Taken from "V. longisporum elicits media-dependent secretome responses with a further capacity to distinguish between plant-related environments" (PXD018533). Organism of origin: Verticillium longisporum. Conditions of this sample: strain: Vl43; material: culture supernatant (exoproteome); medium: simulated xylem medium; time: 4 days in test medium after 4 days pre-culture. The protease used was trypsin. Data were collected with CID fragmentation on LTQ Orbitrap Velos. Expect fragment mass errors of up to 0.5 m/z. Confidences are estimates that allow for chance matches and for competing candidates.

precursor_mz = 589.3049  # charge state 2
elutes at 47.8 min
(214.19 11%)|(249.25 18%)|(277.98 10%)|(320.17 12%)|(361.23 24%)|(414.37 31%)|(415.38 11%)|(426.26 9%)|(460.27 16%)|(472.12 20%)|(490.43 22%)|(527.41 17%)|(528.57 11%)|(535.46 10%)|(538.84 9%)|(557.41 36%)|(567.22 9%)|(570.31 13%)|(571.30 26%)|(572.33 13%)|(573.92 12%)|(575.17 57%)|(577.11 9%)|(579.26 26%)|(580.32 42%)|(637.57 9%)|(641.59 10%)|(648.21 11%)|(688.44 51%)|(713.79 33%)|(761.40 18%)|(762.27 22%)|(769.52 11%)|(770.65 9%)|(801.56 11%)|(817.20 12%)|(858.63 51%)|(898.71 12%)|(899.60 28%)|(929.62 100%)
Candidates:
1. TM(ox)AGLLDVWR (confidence 99%)
PTMs: oxidation on M2
Mass error: -0.7 ppm
Matched intensity: 50%
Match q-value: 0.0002
Observed mass: 1176.595 Da
Annotated peaks:
| m/z | ion |
|---|---|
| 249.25 | b2 |
| 320.17 | b3 |
| 361.23 | y2 |
| 460.27 | y3 |
| 472.12 | b5-H2O |
| 490.43 | b5 |
| 538.84 | y9(2+) |
| 575.17 | y4 |
| 580.32 | precursor-H2O(2+) |
| 688.44 | y5 |
| 801.56 | y6 |
| 858.63 | y7 |
| 929.62 | y8 |